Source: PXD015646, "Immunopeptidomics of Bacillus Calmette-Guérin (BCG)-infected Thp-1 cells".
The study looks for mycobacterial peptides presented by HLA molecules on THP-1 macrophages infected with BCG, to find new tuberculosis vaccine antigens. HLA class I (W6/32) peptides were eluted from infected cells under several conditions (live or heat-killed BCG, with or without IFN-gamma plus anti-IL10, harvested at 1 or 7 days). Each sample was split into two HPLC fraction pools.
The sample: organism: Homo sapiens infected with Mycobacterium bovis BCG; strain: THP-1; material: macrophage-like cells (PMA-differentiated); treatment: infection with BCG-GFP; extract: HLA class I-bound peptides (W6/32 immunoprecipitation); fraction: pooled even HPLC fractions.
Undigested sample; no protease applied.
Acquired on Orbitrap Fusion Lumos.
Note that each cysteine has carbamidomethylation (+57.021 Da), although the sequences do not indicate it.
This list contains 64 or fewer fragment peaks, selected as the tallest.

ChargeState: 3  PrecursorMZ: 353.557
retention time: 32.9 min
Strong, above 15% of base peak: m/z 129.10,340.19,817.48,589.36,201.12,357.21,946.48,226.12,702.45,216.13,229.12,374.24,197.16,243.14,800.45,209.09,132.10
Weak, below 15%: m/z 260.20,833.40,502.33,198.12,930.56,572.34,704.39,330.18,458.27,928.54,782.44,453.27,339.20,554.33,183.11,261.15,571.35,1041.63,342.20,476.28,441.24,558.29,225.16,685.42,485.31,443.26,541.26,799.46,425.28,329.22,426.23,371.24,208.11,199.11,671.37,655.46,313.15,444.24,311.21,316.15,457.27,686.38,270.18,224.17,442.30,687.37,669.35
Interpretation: KLDLSKNKL [almost certain]
Modified residues: none
Formula: C47H87N13O14
Monoisotopic mass: 1057.6495 Da
Matched intensity: 63%
Bond coverage: 8 of 8
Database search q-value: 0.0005
Protein: Leucine-rich repeat-containing protein 59 (LRRC59, Q96AG4)
Protein positions: 66-74
Precursor neutral mass: 1057.649 Da
Order not fixed by the main ion series: none
Fragment annotation:
132.10	y1
260.20	y2
374.24	y3
502.33	y4
589.36	y5
702.45	y6
817.48	y7
930.56	y8
357.21	b3
685.42	b6
799.46	b7
485.31	y4-17
571.35	y5-18
572.34	y5-17
800.45	y7-17
457.27	y8-17(2+)
224.17	b2-18
225.16	b2-17
339.20	b3-18
340.19	b3-17
453.27	b4-17
782.44	b7-17
329.22	a3
183.11	internal LS-18
198.12	internal SK-18
201.12	internal LS
216.13	internal SK
229.12	internal LD
243.14	internal KN
316.15	internal DLS
330.18	internal SKN
342.20	internal LDL
371.24	internal KNK
443.26	internal LSKN
444.24	internal DLSK
458.27	internal SKNK